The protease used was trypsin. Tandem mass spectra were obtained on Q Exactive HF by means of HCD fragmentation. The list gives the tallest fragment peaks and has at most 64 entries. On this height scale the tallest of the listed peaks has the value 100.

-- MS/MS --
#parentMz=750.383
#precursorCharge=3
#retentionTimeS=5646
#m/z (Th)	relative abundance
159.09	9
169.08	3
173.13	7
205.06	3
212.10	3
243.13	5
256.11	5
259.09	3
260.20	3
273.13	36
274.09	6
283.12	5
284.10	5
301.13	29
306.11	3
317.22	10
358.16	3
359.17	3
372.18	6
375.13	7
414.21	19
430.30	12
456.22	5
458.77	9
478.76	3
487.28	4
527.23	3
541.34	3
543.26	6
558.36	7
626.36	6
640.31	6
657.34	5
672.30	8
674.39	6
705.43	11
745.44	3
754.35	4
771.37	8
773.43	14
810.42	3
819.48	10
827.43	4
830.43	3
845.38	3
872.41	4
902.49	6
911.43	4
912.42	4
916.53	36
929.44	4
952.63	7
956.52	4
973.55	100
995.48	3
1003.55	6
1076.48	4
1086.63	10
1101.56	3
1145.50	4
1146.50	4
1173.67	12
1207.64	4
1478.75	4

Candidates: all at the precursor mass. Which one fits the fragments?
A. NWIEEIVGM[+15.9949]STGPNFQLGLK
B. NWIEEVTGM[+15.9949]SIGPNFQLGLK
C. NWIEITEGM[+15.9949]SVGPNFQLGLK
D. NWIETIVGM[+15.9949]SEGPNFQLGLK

Select B (NWIEEVTGM[+15.9949]SIGPNFQLGLK). The b and y ion matches total 14 for A, 20 for B, 13 for C and 13 for D.

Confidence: very high, 99%
Peak assignments: 260.20 [y2], 317.22 [y3], 430.30 [y4], 558.36 [y5], 705.43 [y6], 819.48 [y7], 916.53 [y8], 458.77 [y8^2], 973.55 [y9], 487.28 [y9^2], 1086.63 [y10], 1173.67 [y11], 301.13 [b2], 414.21 [b3], 543.26 [b4], 672.30 [b5], 771.37 [b6], 872.41 [b7], 929.44 [b8], 1076.48 [b9], 541.34 [y5-NH3], 956.52 [y9-NH3], 478.76 [y9-NH3^2], 283.12 [b2-H2O], 284.10 [b2-NH3], 754.35 [b6-NH3], 911.43 [b8-H2O], 1145.50 [b10-H2O], 273.13 [a2], 205.06 [internal GM[+15.9949]], 212.10 [internal PN], 243.13 [internal IE], 259.09 [internal EE], 306.11 [internal TGM[+15.9949]], 358.16 [internal EEV], 359.17 [internal PNF], 372.18 [internal IEE], 657.34 [internal PNFQLG], 159.09 [imm. W], 912.42 [b8-H2O M+1], 1146.50 [b10-H2O M+1]